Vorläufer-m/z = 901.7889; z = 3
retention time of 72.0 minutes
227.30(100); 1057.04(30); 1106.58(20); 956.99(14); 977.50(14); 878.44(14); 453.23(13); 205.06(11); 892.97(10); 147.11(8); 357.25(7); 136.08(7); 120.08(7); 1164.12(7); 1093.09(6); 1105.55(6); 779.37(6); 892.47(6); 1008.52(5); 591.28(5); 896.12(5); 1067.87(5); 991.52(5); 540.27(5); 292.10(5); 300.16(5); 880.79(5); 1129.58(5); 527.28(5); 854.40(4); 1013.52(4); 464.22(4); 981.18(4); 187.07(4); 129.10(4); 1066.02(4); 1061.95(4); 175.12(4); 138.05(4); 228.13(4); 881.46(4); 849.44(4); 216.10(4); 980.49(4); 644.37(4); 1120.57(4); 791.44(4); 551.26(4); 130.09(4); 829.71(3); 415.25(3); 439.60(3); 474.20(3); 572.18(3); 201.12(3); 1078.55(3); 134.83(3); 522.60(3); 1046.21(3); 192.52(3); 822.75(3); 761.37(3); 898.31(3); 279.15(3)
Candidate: M(ox)GSSLVSIESAAESSFLSYRVEPLK (probable)
Modified residues: oxidation on M1
Chemical formula: C118H191N29O41S
Monoisotopic mass: 2702.3473 Da
Mass error: -0.9 ppm
Bonds covered: 9 of 24
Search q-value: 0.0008
Source protein: Macrophage mannose receptor 1 (MRC1, P22897)
Location: 1266-1290
Assigned peaks: imm F 120.08; y(1)-H2O 129.10; y(1)-NH3 130.09; imm Y 136.08; y(1) 147.11; b(2) 205.06; b(3) 292.10; y(3) 357.25; b(5)-H2O 474.20; b(6)-CH4SO 527.28; b(6) 591.28; y(16)^2 892.47; y(16)^2 13C 892.97; p-NH3^3 896.12; y(17)^2 956.99; y(18)^2 1013.52; y(19)^2 1057.04; y(20)^2 1106.58

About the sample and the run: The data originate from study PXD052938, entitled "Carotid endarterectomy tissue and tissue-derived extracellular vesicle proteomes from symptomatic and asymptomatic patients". Sample species: Homo sapiens. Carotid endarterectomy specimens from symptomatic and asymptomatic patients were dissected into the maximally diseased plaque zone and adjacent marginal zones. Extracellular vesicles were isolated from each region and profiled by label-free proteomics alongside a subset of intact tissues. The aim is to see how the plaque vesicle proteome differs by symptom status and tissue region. Digestion protease: trypsin. Precursors were fragmented using HCD; instrument: Orbitrap Exploris 480.